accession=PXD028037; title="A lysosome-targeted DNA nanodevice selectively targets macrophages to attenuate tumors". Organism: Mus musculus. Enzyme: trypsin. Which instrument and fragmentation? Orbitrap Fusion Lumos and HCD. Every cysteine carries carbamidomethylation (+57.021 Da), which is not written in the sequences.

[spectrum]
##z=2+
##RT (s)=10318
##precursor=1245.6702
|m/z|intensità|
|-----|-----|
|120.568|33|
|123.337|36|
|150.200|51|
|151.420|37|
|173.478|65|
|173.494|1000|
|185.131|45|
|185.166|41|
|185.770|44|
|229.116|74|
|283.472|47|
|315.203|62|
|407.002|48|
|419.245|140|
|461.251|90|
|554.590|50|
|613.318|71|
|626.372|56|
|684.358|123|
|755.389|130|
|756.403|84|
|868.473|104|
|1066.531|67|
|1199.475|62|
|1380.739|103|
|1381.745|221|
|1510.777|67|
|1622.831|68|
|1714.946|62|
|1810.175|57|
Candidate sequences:
* EVLAEAAAILEPVGLQEEAELPAK 0.90
Mods: none
Molecular formula: C111H184N26O38
Precursor error: -0.3 ppm
Bond coverage: 7 of 23
From protein: Outer kinetochore KNL1 complex subunit ZWINT (Zwint, Q9CQU5)
Protein's organism: Mus musculus
Measured neutral mass: 2489.326 Da
Fragment ions: 229.116: b2 | 315.203: y3 | 613.318: b6 | 684.358: b7 | 755.389: b8 | 868.473: b9 | 1380.739: y13